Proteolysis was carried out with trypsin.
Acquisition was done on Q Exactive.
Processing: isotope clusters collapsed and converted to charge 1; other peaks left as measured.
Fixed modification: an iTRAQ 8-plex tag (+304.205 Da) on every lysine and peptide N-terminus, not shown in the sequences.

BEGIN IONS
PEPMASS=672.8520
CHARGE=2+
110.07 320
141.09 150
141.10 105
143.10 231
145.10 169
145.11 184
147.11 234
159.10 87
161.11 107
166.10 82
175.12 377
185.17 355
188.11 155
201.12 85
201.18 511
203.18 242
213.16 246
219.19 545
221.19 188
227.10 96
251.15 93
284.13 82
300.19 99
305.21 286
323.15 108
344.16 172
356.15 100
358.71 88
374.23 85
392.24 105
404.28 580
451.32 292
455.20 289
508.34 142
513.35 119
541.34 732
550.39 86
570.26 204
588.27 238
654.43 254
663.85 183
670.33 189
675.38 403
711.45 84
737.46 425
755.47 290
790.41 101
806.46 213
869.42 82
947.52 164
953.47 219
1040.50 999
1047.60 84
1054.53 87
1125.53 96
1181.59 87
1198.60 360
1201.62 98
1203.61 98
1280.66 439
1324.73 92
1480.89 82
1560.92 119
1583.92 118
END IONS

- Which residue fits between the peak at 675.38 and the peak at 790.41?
  The peaks are 115.03 apart, matching aspartate (D) with residue mass 115.03.

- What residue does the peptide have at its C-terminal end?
  Arginine [R].

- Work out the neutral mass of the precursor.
  First m/z − 1.00728, then × 2: 1343.689 Da.

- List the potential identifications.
  SYDQATSLR (almost certain, 99%)

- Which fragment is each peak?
  y1 = 175.12, tag ion = 305.21, b1 = 392.24, parent-H2O^2 = 663.85, b3 = 670.33, y6 = 675.38, y7 = 790.41, b5 = 869.42, y8 = 953.47, b7-NH3 = 1040.50